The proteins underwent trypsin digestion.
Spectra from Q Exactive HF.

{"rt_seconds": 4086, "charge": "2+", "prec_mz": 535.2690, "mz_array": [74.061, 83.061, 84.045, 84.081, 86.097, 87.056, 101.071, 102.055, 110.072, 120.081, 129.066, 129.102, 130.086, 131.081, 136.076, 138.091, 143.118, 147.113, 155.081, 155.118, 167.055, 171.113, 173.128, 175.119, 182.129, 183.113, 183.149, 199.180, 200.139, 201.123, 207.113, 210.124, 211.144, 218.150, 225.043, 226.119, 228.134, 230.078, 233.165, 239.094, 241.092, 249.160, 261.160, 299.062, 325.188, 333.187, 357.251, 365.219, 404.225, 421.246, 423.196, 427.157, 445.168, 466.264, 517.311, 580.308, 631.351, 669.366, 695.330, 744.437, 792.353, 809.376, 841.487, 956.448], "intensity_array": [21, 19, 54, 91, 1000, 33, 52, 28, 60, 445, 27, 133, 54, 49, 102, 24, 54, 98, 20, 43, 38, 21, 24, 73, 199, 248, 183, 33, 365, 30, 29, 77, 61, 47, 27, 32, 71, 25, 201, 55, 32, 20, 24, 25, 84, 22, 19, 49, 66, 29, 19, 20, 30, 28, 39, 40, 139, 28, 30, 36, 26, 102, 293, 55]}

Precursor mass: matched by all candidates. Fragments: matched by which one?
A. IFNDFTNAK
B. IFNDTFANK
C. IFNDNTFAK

C - IFNDNTFAK. Tally of matched b and y ions: 7 for A, 6 for B and 9 for C.

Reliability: 0.99
Peak labels:
m/z 86.097: immonium L/I
m/z 120.081: immonium F
m/z 200.139: y2-H2O
m/z 233.165: a2
m/z 129.102: y1-H2O
m/z 809.376: y7
m/z 147.113: y1
m/z 84.081: immonium K-NH3
m/z 956.448: y8
m/z 130.086: y1-NH3
m/z 365.219: y3
m/z 218.150: y2
m/z 580.308: y5
m/z 87.056: immonium N
m/z 201.123: y2-NH3
m/z 695.330: y6
m/z 445.168: int(NDNT)
m/z 466.264: y4
m/z 792.353: y7-NH3
m/z 230.078: int(ND)
m/z 261.160: b2
m/z 74.061: immonium T
Probably mixed in: QVPINIAGTR (2+), giving y1 175.119, b2 228.134, b3 325.188, y3 333.187, y4 404.225, y5 517.311, y6 631.351, y7 744.437, y8 841.487